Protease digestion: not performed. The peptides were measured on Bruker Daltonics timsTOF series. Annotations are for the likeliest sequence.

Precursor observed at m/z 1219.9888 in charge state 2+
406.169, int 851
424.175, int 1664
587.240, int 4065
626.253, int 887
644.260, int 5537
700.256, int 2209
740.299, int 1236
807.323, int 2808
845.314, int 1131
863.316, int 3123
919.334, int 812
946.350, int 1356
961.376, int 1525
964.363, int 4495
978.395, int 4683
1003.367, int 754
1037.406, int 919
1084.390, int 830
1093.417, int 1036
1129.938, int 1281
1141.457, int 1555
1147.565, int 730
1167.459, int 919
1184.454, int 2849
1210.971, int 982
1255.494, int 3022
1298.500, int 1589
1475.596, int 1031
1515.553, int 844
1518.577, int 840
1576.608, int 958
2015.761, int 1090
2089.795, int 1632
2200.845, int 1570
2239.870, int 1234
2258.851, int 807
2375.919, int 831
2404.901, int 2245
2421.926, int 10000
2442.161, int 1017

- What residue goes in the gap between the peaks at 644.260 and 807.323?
  That is a gap of 163.063, so it matches tyrosine (Y) (residue mass 163.063).

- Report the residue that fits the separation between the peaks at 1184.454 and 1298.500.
  The distance between the peaks is 114.046, which fits the residue mass of asparagine (N), 114.043.

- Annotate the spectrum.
  - y4, 424.175
- y5, 587.240
- y6, 644.260
- y7, 807.323
- y9, 978.395
- y10, 1141.457
- y11, 1255.494
- y13, 1475.596
- y14, 1576.608
- b7, 700.256
- b8, 863.316
- b9, 964.363
- b11, 1184.454
- b12, 1298.500
- b14, 1518.577
- b18, 2015.761
- b20, 2200.845
- y4-H2O, 406.169
- y9-NH3, 961.376
- b8-H2O, 845.314
- b9-H2O, 946.350
- b10-H2O, 1003.367
- b21-H2O, 2239.870
- prec-H2O++, 1210.971

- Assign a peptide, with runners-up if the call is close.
  1. SGYGGYDYTGYNYGNYGYGQGY (prob. 0.90)